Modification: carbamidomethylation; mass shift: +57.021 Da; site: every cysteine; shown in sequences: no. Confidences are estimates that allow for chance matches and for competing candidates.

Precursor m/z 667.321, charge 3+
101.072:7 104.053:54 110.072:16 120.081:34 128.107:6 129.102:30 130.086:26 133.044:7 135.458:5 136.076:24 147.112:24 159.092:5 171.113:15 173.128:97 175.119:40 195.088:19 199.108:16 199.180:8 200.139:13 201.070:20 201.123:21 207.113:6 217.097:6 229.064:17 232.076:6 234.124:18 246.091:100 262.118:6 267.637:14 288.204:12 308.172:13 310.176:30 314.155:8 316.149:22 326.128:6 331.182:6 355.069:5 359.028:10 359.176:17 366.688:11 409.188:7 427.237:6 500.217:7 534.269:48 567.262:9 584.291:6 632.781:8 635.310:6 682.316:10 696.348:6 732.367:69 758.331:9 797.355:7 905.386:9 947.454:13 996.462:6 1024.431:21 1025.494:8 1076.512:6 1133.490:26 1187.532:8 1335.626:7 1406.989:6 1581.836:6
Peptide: MNILGHMQQGGTPTPFDR
Chance of being right: 0.90
Could also be: -
Mods: none | Elemental formula: C85H134N26O26S2 | Share of listed intensity explained: 42% | Bonds covered: 7 of 17 | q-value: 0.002
Ion assignments:
y1: 175.119
y4: 534.269
y4^2: 267.637
y5: 635.310
y6: 732.367
y6^2: 366.688
y9: 947.454
b2: 246.091
b3: 359.176
b2-NH3: 229.064
a3: 331.182
internal LGH: 308.172
internal GHM: 326.128
Imm-Q: 101.072
Imm-M: 104.053
Imm-H: 110.072
Imm-F: 120.081

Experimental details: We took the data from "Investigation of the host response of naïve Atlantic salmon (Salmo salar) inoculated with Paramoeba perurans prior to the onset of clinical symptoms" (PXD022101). Derived from Salmo salar. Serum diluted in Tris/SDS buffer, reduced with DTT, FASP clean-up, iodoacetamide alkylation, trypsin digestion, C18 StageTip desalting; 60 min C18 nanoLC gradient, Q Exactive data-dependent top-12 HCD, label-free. Experimental condition: material: blood serum. The sample was digested using trypsin. MS2 spectra: HCD, acquired on Q Exactive.